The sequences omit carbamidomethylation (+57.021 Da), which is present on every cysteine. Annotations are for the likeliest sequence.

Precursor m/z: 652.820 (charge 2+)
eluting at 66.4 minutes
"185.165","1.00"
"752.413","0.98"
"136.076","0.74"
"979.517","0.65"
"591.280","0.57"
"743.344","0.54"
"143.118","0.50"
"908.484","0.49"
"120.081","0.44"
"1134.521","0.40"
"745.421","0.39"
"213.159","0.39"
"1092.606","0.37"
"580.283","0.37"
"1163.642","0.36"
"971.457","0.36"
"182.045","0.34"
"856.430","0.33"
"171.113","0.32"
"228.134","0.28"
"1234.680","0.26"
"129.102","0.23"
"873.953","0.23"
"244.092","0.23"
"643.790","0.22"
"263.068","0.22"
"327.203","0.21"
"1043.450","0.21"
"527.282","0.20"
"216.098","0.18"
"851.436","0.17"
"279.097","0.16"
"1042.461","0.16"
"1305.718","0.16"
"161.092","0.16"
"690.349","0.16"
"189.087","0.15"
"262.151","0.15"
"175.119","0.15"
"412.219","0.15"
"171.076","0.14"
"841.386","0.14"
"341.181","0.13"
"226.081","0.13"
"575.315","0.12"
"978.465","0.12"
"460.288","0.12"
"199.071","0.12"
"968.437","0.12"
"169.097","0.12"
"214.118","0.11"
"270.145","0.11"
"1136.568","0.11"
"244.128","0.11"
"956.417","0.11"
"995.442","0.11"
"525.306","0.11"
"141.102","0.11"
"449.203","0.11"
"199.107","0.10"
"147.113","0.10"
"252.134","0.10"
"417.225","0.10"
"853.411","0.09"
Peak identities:
Imm-Y	136.076
y6	743.344
a2	143.118
y9	1134.521
y5	580.283
y8	971.457
y7	856.430
b2	171.113
y1	175.119
b4	449.203
Hits:
#1 AVYDLYYNAGR (secure)
Modified residues: none
Elemental formula: C60H85N15O18
Probably co-isolated: IVNEPTAAALAYGIDKANK (3+, m/z 653.69): y1 147.113, b2 213.159, b3 327.203, y4 460.288, y5 575.315, y7 745.421, y8 908.484, y9 979.517, y10 1092.606, y11 1163.642, y12 1234.680, y13 1305.718

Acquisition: For digestion, trypsin was used. Note that the data were acquired on Orbitrap Exploris 480 with HCD fragmentation.